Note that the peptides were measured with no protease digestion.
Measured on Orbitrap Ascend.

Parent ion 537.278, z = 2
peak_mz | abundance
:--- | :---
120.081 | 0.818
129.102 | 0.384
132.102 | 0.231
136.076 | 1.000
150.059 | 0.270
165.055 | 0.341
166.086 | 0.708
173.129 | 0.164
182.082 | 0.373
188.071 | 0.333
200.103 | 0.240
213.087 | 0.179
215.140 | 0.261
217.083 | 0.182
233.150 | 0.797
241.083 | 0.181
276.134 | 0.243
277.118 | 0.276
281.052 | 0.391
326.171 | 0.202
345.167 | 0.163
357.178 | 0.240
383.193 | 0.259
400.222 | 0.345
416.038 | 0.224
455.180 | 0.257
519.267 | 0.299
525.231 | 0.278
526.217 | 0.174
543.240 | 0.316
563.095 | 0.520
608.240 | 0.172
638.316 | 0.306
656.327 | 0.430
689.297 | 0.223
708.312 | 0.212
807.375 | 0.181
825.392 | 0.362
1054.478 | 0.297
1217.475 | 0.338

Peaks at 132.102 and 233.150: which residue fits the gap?
Delta = 101.048; match: threonine (T) (residue mass 101.048).

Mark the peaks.
y1 +L (132.102); y2 +T (233.150); b3 +QEV (357.178); b5 +DA (543.240); b6 +I (656.327); y2-H2O (215.140); y4-H2O (400.222); b2-NH3 (241.083); b4-NH3 (455.180); b5-H2O (525.231); b5-NH3 (526.217); b6-H2O (638.316)

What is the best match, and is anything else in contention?
QEVDAIGQTL, 99%

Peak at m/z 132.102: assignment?
The peak at m/z 132.102 is the ion y1, which here means the last residue (L), charge 1+.

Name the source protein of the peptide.
Deoxyhypusine hydroxylase (DOHH, Q9BU89), residues 5 to 14.

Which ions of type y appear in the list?
y1 and y2.